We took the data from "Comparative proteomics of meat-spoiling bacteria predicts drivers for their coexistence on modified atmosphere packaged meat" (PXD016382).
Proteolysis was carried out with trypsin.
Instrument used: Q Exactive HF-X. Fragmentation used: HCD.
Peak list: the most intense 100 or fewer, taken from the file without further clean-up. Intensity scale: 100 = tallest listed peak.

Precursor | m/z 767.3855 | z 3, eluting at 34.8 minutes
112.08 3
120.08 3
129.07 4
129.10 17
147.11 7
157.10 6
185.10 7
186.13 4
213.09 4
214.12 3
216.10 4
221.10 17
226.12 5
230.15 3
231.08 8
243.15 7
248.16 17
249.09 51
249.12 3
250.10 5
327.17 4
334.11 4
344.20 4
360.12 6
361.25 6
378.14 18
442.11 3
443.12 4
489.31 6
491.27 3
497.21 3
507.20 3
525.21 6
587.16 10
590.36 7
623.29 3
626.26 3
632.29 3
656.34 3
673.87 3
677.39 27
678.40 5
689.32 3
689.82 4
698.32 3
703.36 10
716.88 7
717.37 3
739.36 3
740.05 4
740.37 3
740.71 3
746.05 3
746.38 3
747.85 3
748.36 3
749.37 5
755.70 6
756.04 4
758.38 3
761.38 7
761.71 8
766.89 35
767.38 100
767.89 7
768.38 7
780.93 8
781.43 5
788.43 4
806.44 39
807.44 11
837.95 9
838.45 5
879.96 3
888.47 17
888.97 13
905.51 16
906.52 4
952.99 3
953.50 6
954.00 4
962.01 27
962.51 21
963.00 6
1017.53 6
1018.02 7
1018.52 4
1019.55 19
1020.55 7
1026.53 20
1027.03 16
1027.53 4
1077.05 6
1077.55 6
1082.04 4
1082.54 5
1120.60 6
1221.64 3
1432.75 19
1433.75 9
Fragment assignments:
120.08: F immonium
129.07: int. GA
129.10: y1-H2O
147.11: y1
185.10: b2-CH4SO
186.13: int. NV-CO
214.12: int. NV
216.10: int. TN
221.10: a2
230.15: y2-H2O
231.08: b2-H2O
243.15: int. NK
248.16: y2
249.09: b2
250.10: b2 iso1
344.20: int. TNK
360.12: b3-H2O
361.25: y3
378.14: b3
489.31: y5
491.27: int. FTNK
497.21: a4
507.20: b4-H2O
525.21: b4
590.36: y6
626.26: b5
632.29: b11-H2O 2+
677.39: y7
678.40: y7 iso1
689.32: b12-H2O 2+
698.32: b12 2+
716.88: y14 2+
746.05: prec-CH4SO 3+
746.38: prec-CH4SO 3+ iso1
747.85: b13 2+
748.36: b13 2+ iso1
761.38: prec-H2O 3+
761.71: prec-H2O 3+ iso1
780.93: y15 2+
781.43: y15 2+ iso1
788.43: y8-H2O
806.44: y8
807.44: y8 iso1
837.95: y16 2+
838.45: y16 2+ iso1
879.96: y17-NH3 2+
888.47: y17 2+
888.97: y17 2+ iso1
905.51: y9
952.99: y18-H2O 2+
953.50: y18-NH3 2+
954.00: y18-NH3 2+ iso1
962.01: y18 2+
962.51: y18 2+ iso1
963.00: y18 2+ iso2
1017.53: y19-H2O 2+
1018.02: y19-H2O 2+ iso1
1018.52: y19-H2O 2+ iso2
1019.55: y10
1020.55: y10 iso1
1026.53: y19 2+
1027.03: y19 2+ iso1
1027.53: y19 2+ iso2
1077.05: y20 2+
1077.55: y20 2+ iso1
1120.60: y11
1221.64: y12
1432.75: y14
1433.75: y14 iso1
Suggested sequence: M[+15.9949]TEFTNKPNTTNVESTGAITK
Match probability: 99%
Modified residues: oxidation on M1
Chemical formula: C96H158N26O37S
Calculated monoisotopic mass: 2299.1002 Da
Error: +15.0 ppm
Share of listed intensity explained: 70%
Cleavages seen: 18 of 20
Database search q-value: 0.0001
Neutral mass: 2299.135 Da
Residues whose order the peaks leave open: P8-N9, G17-A18